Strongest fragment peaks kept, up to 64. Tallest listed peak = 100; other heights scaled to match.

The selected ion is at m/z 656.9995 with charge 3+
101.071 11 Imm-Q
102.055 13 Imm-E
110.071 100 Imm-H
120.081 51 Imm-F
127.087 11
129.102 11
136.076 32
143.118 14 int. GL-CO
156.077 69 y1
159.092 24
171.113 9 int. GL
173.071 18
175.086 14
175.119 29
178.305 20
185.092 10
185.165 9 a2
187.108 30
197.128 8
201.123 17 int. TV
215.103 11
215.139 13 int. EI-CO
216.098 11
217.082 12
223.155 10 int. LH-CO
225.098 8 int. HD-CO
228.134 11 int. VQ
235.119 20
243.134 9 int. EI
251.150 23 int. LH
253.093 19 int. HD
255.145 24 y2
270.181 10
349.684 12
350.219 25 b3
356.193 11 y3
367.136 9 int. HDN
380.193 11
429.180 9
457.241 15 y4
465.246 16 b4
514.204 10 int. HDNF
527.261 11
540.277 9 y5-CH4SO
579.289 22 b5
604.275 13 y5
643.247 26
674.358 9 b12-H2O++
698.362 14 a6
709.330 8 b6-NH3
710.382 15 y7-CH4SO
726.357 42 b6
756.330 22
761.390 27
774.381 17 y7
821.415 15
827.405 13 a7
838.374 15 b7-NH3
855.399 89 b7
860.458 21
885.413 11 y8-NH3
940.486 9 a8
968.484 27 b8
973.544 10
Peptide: VLHDNFEIVQGLM[Oxidation]TTVH
Confidence in the match: 99%
Modifications: oxidation on M13
Precursor mass error: -0.4 ppm
Backbone bonds with an ion: 12 of 16
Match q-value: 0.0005
Precursor neutral mass: 1967.977 Da

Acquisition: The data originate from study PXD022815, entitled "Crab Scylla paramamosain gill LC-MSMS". The sample under study is from Scylla paramamosain. Digested with trypsin. MS2 spectra: HCD, acquired on Orbitrap Fusion Lumos.